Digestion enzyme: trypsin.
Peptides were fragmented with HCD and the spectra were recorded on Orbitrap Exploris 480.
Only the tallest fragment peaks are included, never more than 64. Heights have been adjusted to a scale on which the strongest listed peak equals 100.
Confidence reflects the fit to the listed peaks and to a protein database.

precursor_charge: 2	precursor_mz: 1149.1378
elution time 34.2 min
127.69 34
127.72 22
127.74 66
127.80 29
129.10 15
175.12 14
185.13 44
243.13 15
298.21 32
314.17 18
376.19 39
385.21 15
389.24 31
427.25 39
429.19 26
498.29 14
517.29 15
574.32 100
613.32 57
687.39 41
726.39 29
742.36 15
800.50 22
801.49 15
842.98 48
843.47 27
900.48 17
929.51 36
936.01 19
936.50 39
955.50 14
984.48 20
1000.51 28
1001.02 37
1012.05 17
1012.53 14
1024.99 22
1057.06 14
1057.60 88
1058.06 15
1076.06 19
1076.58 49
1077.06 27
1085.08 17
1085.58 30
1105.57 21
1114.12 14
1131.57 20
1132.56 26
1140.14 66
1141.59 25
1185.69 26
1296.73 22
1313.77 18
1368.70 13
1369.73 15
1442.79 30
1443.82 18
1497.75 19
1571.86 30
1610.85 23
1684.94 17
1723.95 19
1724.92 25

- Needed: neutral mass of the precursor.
  The value is 2296.261 Da, the product of (m/z − 1.00728) and 2.

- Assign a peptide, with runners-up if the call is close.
  ALIEADIEEQKKEIIGQLEK
Confidence in the match: 99%

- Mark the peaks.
  389.24 = y3, 517.29 = y4, 574.32 = y5, 687.39 = y6, 800.50 = y7, 929.51 = y8, 1057.60 = y9, 1185.69 = y10, 1313.77 = y11, 1442.79 = y12, 1571.86 = y13, 1684.94 = y14, 842.98 = y14^2+, 900.48 = y15^2+, 936.01 = y16^2+, 1000.51 = y17^2+, 1057.06 = y18^2+, 185.13 = b2, 298.21 = b3, 427.25 = b4, 498.29 = b5, 613.32 = b6, 726.39 = b7, 984.48 = b9, 1368.70 = b12, 1497.75 = b13, 1610.85 = b14, 1723.95 = b15, 1076.06 = b19^2+, 129.10 = y1-H2O, 1296.73 = y11-NH3, 1140.14 = p-H2O^2+, 243.13 = internal-IE, 314.17 = internal-IEA, 429.19 = internal-IEAD, 1001.02 = y17^2+ iso1

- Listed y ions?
  y3, y4, y5, y6, y7, y8, y9, y10, y11, y12, y13, y14, y15, y16, y17 and y18.

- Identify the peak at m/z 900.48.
  m/z 900.48 is y15^2+: the last 15 residues (DIEEQKKEIIGQLEK), charge 2+.